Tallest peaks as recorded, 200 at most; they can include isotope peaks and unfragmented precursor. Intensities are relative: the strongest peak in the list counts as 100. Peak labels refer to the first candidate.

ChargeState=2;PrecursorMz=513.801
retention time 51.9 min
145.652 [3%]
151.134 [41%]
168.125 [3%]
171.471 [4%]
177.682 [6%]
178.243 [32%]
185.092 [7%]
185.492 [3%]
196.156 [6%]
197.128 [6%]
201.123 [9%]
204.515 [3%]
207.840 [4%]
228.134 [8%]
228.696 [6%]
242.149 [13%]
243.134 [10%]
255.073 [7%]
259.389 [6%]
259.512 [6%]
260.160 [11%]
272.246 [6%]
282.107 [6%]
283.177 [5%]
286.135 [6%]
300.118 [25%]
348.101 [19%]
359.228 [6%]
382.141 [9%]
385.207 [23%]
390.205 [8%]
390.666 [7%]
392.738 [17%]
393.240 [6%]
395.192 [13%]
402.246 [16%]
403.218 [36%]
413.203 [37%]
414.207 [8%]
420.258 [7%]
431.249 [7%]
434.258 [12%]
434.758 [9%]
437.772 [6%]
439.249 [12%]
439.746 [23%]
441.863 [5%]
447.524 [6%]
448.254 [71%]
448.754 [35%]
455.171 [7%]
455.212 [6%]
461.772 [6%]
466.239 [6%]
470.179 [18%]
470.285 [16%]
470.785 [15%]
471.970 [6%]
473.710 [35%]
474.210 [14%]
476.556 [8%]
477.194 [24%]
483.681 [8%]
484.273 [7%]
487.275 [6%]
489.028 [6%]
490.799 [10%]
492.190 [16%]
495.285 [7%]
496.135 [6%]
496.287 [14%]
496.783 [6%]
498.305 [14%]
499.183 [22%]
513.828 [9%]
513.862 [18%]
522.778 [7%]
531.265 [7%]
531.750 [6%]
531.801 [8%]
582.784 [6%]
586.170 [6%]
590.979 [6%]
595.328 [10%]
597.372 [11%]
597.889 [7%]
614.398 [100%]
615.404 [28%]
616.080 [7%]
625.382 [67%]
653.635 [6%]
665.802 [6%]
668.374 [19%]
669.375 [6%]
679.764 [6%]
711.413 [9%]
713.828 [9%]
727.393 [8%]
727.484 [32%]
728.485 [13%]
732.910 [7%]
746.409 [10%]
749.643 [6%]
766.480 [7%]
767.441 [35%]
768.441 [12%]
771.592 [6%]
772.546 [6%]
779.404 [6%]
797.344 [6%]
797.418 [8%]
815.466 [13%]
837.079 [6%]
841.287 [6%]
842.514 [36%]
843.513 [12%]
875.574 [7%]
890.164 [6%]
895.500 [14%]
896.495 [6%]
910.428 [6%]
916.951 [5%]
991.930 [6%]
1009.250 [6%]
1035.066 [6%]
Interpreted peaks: y2 +QL 260.160, y3 +V 359.228, y5 +VR 614.398, y6 +L 727.484, y7 +D 842.514, y8++ +P 470.285, b2 +SP 185.092, b3 +D 300.118, b4 +L 413.203, b6 +VR 668.374, b7 +V 767.441, b8 +Q 895.500, b8++ 448.254, y2-H2O 242.149, y2-NH3 243.134, y4-NH3 498.305, y5-NH3 597.372, y8-NH3++ 461.772, b3-H2O 282.107, b4-H2O 395.192, b8-H2O++ 439.249, a4 385.207, b4 isotope 414.207, b8++ isotope 448.754, y8++ isotope 470.785, y5 isotope 615.404, b6 isotope 669.375, y6 isotope 728.485, b7 isotope 768.441, y7 isotope 843.513
Likeliest peptide: SPDLVRVQL
Estimated confidence: 0.99
Could also be: none
Modified residues: none | Monoisotopic mass: 1025.5869 Da | Backbone bonds with an ion: 7 of 8 | Protein match: Importin-8 (IPO8, O15397) | Position in protein: 103-111 | Taxon: Homo sapiens | Precursor neutral mass: 1025.587 Da | Order taken from the database: V5-R6

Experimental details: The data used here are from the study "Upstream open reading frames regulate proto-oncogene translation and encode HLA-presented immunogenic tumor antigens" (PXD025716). Origin (species): Homo sapiens. Conditions of this sample: material: CD34-enriched hematopoietic progenitor cells from mobilized blood; clinical group: benign (no hematological malignancy); extract: HLA class I peptides (W6/32 immunoaffinity); method: nano-LC-MS/MS, Orbitrap Fusion Lumos, CID, positive. The peptides under study were measured in the absence of a protease digestion step. For these spectra the fragmentation method was CID.